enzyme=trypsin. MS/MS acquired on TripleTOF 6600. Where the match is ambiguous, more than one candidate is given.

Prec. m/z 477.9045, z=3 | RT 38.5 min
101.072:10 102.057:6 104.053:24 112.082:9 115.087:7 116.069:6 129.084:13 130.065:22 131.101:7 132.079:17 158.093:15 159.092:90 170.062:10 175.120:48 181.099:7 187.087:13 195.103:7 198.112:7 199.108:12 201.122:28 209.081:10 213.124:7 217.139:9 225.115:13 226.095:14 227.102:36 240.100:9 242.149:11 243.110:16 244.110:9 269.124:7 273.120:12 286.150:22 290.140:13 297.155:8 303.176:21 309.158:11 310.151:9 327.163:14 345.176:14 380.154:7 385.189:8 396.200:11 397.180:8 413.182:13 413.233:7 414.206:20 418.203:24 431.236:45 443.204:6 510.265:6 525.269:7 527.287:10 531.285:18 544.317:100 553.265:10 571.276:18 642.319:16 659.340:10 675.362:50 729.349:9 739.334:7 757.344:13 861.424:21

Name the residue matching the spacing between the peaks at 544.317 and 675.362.
The difference is 131.045, which corresponds to methionine (M), residue mass 131.040.

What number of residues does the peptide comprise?
11 residues.

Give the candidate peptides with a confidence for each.
KSEPEWMLQQR 0.99

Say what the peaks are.
175.120: y1 | 303.176: y2 | 431.236: y3 | 544.317: y4 | 675.362: y5 | 861.424: y6 | 345.176: b3 | 571.276: b5 | 757.344: b6 | 158.093: y1-NH3 | 286.150: y2-NH3 | 414.206: y3-NH3 | 527.287: y4-NH3 | 199.108: b2-NH3 | 327.163: b3-H2O | 553.265: b5-H2O | 739.334: b6-H2O | 729.349: a6 | 227.102: internal EP | 242.149: internal LQ | 413.182: internal PEW | 104.053: imm M | 159.092: imm W

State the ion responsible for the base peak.
m/z 544.317 corresponds to y4, i.e. the last 4 residues (LQQR), charge 1+.

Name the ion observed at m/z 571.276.
m/z: 571.276 | Ion: b5 | Description: the first 5 residues (KSEPE), charge 1+